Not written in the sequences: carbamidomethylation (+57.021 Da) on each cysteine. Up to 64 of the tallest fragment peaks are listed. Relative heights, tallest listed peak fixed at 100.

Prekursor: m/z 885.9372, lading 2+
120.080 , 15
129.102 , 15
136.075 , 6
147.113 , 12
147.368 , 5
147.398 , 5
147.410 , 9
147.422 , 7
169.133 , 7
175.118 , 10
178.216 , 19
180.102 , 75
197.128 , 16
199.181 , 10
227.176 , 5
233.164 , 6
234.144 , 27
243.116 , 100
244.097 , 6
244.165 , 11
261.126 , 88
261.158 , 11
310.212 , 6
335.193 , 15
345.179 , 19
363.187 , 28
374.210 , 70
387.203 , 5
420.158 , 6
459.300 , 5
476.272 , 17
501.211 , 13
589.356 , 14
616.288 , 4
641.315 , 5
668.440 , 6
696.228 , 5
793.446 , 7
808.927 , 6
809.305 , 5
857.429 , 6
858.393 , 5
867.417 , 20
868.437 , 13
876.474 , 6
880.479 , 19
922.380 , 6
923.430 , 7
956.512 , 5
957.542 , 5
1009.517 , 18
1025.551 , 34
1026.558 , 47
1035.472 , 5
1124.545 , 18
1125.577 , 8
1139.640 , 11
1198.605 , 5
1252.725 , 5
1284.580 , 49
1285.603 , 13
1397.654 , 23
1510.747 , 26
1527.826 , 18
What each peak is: 147.11 (y1), 234.14 (y2), 363.19 (y3), 476.27 (y4), 589.36 (y5), 793.45 (y7), 880.48 (y8), 1009.52 (y9), 1124.55 (y10), 1284.58 (y11), 1397.65 (y12), 1510.75 (y13), 261.13 (b2), 374.21 (b3), 129.10 (y1-H2O), 345.18 (y3-H2O), 197.13 (b2-CH4SO), 243.12 (b2-H2O), 310.21 (b3-CH4SO), 199.18 (int(LL-CO)), 227.18 (int(LL)), 233.16 (int(FL-CO)), 261.16 (int(FL)), 387.20 (int(LLC)), 120.08 (immonium F), 1285.60 (y11 isotope)
Hits:
1) LM[Oxidation]LLCDESGFLIESK (99%)
Modifications: oxidation on M2
Molecular formula: C77H127N17O26S2
Intensity explained: 59%
Cleavages seen: 12 of 14
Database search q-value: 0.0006
Specificity: one end was not made by the enzyme
Residues whose order the peaks leave open: L1-M2, G9-F10

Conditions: The sample: run type: standard; material: synthetic tryptic peptide pool. The instrument was Orbitrap Fusion ETD, and the fragmentation method was HCD. Material: synthetic peptides.